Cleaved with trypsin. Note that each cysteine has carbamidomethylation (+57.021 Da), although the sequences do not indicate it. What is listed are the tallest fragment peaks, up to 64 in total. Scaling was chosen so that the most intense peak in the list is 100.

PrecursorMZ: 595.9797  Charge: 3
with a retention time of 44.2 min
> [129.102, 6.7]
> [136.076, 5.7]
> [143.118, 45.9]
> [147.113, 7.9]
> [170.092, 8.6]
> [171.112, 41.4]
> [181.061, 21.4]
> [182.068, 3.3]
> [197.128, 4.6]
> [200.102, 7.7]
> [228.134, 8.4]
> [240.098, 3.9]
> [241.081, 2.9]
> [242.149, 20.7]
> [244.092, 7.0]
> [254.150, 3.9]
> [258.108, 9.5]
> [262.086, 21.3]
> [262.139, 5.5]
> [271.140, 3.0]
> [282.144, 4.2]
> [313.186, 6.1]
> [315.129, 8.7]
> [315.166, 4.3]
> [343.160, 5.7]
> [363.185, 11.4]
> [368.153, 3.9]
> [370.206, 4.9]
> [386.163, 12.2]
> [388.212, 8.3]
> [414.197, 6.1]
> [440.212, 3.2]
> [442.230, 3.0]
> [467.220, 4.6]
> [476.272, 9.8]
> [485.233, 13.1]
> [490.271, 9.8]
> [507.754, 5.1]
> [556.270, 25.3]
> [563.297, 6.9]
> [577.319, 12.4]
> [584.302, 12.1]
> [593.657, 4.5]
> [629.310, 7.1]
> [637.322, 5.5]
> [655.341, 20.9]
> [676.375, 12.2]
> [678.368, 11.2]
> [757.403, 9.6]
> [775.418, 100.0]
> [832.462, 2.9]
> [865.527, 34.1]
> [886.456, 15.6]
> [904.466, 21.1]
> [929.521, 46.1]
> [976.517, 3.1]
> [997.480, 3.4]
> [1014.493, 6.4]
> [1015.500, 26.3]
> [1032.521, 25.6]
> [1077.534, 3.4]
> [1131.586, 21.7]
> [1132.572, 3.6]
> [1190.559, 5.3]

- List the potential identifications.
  {"AVAAGADVVQEPTTLTDK": 0.98}

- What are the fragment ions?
  y1-H2O	129.102
a2	143.118
y1	147.113
b2	171.112
internal-AAG	200.102
internal-VQ	228.134
internal-QE-H2O	240.098
b3	242.149
internal-GAD	244.092
internal-QE	258.108
y2	262.139
internal-AAGA	271.140
b4	313.186
internal-AGAD	315.129
internal-GADV	343.160
y3	363.185
b5	370.206
y7 2+	388.212
internal-DVVQ	442.230
y4	476.272
y9-H2O 2+	507.754
b7	556.270
y5	577.319
internal-PTTLTD	629.310
b8-H2O	637.322
b8	655.341
y6	678.368
y7-H2O	757.403
y7	775.418
y8-H2O	886.456
y8	904.466
y9-H2O	1014.493
y9-NH3	1015.500
y9	1032.521
y10	1131.586

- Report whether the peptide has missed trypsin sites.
  No missed cleavages.

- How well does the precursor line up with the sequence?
  The m/z calculates to 595.9791, so the error is +0.9 ppm.

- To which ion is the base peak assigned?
  The ion y7 gives the peak at m/z 775.418; it corresponds to the last 7 residues (PTTLTDK), charge 1+.